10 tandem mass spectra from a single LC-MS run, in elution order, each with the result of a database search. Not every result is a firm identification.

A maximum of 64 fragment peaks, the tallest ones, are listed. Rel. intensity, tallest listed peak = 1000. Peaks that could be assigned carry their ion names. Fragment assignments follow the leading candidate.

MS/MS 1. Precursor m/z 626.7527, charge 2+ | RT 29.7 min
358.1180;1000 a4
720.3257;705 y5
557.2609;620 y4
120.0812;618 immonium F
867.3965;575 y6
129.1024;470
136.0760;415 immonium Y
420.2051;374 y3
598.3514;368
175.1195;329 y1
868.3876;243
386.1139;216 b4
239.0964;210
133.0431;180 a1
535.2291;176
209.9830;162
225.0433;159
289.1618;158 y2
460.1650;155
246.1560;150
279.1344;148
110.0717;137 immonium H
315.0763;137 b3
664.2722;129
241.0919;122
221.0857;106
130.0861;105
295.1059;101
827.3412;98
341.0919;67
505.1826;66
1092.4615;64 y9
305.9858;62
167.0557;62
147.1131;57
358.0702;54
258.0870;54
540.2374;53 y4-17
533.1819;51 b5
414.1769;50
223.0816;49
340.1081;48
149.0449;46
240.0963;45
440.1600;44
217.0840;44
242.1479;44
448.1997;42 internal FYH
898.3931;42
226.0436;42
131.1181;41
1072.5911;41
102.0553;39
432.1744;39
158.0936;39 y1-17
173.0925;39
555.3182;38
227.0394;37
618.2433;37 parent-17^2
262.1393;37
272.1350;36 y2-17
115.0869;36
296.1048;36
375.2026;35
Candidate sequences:
1. C(cam)D(-h2o)GAFYHMNR (0.85)

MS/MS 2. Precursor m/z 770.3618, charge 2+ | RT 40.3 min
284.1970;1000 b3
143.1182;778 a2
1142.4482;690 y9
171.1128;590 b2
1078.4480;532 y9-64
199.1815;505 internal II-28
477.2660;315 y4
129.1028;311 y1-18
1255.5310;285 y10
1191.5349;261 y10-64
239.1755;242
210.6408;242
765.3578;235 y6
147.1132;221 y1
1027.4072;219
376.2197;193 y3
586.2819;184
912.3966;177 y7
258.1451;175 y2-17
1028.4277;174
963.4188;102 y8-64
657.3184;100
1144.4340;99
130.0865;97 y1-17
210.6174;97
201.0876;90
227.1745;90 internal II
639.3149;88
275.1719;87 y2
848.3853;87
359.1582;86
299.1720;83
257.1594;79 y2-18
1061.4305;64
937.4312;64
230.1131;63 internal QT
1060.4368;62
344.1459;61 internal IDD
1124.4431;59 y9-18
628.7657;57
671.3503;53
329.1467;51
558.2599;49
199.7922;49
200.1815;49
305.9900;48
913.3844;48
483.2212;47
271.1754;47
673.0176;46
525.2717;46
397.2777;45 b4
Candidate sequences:
1. GIIIDDM(ox)C(cam)QTTQK isolated at M+1 (0.99)

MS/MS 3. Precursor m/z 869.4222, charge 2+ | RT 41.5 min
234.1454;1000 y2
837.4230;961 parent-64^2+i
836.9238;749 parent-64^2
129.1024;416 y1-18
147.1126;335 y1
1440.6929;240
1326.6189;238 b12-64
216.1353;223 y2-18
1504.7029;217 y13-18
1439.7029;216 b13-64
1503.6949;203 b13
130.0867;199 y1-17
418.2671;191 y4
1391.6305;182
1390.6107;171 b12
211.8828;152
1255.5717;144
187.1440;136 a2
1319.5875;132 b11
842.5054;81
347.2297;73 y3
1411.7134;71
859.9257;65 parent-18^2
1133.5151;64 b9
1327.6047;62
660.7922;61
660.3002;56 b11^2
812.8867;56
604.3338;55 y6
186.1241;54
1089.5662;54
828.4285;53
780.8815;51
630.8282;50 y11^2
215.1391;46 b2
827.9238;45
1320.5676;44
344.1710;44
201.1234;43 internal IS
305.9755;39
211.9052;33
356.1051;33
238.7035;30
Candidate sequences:
1. LTM(ox)DEIREEGEAISK isolated at M+1 (0.99)

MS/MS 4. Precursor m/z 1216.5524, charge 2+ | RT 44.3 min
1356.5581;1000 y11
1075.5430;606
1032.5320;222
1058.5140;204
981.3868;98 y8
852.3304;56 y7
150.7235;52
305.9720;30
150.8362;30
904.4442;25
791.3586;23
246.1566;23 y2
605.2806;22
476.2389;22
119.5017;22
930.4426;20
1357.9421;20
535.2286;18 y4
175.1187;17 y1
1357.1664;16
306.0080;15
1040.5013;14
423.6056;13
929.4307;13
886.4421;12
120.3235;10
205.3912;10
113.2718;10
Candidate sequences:
1. GIEYLAEAARLFDEGMEC(cam)EAR isolated at M+2 (0.85)

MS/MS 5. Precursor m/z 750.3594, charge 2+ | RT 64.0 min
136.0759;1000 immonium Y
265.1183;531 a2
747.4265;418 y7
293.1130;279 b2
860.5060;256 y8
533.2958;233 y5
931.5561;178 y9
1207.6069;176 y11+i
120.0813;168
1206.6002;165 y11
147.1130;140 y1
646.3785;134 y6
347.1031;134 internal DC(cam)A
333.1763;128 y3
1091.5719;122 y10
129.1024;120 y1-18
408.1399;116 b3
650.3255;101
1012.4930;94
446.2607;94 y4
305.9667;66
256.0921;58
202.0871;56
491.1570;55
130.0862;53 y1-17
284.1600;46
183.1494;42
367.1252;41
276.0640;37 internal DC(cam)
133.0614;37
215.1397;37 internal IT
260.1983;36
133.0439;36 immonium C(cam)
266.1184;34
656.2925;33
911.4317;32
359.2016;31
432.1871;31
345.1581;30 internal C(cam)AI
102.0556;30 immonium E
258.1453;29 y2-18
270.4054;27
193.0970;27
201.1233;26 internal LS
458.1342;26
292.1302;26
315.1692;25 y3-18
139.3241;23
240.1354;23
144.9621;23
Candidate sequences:
1. YEDC(cam)AITLSLGEK isolated at M+1 (0.99)

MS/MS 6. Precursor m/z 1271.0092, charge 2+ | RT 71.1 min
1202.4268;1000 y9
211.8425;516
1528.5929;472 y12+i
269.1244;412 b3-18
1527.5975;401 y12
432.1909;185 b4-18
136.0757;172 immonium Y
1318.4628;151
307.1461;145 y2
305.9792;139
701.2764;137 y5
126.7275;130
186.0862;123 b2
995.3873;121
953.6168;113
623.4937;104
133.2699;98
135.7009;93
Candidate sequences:
1. NATYAEDFTPLDPEC(cam)DC(cam)YAC(cam)K isolated at M+1 (0.90)

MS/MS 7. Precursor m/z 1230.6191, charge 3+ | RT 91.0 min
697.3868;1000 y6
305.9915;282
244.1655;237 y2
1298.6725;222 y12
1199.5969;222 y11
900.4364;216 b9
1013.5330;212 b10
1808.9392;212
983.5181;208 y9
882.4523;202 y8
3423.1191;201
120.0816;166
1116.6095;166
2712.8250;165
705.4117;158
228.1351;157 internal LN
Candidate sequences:
1. KANGEATDILYNSNTETDLNLLVDTTGQPLNEPK isolated at M+1 (0.50)

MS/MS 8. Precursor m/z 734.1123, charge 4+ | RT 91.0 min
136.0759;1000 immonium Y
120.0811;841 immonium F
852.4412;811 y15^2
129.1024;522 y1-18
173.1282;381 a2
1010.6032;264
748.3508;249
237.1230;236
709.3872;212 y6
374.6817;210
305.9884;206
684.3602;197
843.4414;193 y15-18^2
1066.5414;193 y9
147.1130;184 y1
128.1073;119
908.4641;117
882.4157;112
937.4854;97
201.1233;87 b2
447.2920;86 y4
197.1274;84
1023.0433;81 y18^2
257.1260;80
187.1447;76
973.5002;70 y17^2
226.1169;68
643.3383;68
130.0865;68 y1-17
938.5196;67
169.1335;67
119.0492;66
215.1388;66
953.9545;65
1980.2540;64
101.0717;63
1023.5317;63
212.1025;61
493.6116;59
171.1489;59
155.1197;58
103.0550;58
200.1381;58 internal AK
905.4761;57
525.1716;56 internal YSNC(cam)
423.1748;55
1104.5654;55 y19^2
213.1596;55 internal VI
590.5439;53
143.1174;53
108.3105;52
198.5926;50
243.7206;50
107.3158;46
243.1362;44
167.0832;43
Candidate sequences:
1. VTYSNC(cam)YVIEPPKDSIEDIFDTAKK isolated at M+1 (0.85)

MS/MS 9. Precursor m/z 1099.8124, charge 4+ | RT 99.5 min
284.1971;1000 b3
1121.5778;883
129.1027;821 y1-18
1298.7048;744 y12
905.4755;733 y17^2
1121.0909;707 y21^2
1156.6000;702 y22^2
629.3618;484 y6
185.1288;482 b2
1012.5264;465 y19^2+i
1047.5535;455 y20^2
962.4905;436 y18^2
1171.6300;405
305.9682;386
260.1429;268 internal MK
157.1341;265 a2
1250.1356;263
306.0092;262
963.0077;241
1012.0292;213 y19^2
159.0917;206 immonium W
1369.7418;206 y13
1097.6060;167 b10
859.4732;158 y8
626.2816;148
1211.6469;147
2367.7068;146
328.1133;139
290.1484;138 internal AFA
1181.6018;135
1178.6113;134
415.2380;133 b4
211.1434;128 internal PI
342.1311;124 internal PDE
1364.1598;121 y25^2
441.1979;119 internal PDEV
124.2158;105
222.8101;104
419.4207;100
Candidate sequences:
1. ALVMKPIDTQLDTELDNWAFAVNPDEVAPKVDVMPANTVK isolated at M+1 (0.85)

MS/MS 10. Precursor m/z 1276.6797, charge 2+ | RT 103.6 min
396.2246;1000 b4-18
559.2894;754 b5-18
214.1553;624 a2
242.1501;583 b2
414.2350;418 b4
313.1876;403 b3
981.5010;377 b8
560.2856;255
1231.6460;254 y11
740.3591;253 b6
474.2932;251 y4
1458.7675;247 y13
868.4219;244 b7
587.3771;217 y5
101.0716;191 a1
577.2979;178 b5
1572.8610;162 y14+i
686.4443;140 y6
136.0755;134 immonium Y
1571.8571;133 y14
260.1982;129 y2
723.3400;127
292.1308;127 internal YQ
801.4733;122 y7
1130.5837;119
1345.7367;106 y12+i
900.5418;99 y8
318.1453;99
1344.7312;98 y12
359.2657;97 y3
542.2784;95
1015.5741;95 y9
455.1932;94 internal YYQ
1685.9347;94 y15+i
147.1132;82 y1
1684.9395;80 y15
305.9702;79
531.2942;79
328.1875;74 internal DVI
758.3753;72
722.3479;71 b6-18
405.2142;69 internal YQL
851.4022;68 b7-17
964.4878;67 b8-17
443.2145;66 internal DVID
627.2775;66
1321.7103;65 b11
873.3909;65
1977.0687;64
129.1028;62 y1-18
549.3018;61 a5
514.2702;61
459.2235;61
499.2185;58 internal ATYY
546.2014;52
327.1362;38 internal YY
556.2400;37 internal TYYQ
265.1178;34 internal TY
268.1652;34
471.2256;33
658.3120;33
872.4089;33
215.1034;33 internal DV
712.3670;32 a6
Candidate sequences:
1. (cam)-ALATYYQLINLTDDVDVIDVLK (0.75)

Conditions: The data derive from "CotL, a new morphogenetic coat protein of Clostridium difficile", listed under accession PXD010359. The sample was obtained from Clostridioides difficile 630. Conditions of this sample: strain: 630; material: spores; extract: total spore proteins, urea 8 M. Enzyme used for proteolysis: trypsin. Mass spectrometer: Q Exactive HF. Fragmentation method: HCD.